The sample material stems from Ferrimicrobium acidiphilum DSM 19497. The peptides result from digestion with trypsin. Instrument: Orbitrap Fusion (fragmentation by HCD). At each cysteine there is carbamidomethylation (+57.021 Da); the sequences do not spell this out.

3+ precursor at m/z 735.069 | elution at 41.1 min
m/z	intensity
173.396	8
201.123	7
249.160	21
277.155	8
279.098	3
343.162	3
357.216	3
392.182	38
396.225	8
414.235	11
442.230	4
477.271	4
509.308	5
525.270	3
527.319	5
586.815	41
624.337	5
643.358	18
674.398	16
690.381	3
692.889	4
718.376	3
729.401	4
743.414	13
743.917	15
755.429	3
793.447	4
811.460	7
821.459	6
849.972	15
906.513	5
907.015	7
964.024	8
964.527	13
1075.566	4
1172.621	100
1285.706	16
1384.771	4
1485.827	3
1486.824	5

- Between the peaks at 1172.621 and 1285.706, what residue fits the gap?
  The distance between the peaks is 113.085, which fits the residue mass of leucine or isoleucine (L/I), 113.084.

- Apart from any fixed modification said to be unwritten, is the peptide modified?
  No modifications to list.

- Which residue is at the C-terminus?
  R = arginine.

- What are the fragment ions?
  internal-VT 201.123
a_2 249.160
b_2 277.155
internal-YD 279.098
internal-DLGG 343.162
internal-GVTV 357.216
b_3 392.182
y_10++ 586.815
y_11++ 643.358
y_6 674.398
a_7 690.381
y_12++ 692.889
b_7 718.376
precursor-NH3+++ 729.401
y_13++ 743.414
y_13++ iso1 743.917
y_7 811.460
y_15++ 821.459
y_16++ 849.972
y_17++ 906.513
y_17++ iso1 907.015
y_18++ 964.024
y_18++ iso1 964.527
y_9 1075.566
y_10 1172.621
y_11 1285.706
y_12 1384.771
y_13 1485.827
y_13 iso1 1486.824

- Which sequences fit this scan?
  1) LYDLGGVTVIPTYHPAFALR - 99%

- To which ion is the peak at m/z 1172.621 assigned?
  m/z 1172.621 is labelled y_10, which refers to the last 10 residues (PTYHPAFALR), charge 1+.

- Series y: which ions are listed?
  y6, y7, y9, y10, y11, y12, y13, y15, y16, y17 and y18.

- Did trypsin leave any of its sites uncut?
  No site was missed.

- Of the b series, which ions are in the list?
  b2, b3 and b7.